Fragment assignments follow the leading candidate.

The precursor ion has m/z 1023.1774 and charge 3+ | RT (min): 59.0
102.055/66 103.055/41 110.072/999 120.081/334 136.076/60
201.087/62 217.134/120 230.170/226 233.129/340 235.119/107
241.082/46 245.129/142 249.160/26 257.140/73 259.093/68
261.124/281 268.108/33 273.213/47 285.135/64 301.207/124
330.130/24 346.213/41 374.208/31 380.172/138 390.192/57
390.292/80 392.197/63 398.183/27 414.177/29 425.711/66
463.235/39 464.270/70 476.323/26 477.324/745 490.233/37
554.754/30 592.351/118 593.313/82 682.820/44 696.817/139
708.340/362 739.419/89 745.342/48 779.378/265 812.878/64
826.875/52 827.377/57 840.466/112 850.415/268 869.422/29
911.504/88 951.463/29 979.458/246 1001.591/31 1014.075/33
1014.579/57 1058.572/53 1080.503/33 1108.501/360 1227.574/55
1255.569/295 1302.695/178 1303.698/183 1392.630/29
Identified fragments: none made
Likeliest peptide: unidentified
Observed mass: 3066.510 Da

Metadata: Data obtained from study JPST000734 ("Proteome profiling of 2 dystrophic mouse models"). Sampled organism(s): Mus musculus. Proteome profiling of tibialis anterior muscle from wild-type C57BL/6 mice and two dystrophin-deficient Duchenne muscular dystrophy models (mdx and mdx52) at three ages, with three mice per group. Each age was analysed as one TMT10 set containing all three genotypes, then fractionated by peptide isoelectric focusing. Conditions of this sample: strain: C57BL/6 background; material: tibialis anterior muscle; health: mixed: healthy and Duchenne muscular dystrophy models; multiplexed genotypes: wild type, mdx, mdx52 (3 mice each); fraction: IEF fraction 47. The protein sample was treated with trypsin for digestion. Tandem mass spectra were obtained on Q Exactive by means of HCD fragmentation.